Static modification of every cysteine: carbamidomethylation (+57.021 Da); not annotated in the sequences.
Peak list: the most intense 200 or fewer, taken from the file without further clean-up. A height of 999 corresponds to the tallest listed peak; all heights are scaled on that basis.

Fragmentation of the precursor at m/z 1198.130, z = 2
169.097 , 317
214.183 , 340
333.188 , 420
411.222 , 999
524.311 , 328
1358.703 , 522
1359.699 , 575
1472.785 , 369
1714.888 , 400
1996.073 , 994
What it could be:
* EGGGVPAIELIEN(+0.98)EDIVAALASAR (toss-up, 50%)
Precursor neutral mass: 2394.245 Da
What each peak is: 333.188: y3+ +SAR | 1359.699: y13+ | 1472.785: y14+ +I | 1714.888: y16+ +EL | 1996.073: y19+ +PAI | 169.097: internal PA | 524.311: internal PAIEL

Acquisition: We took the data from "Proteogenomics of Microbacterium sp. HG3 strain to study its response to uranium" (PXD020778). Organism: Microbacterium sp. Digestion of the proteins employed trypsin. Run on Q Exactive HF.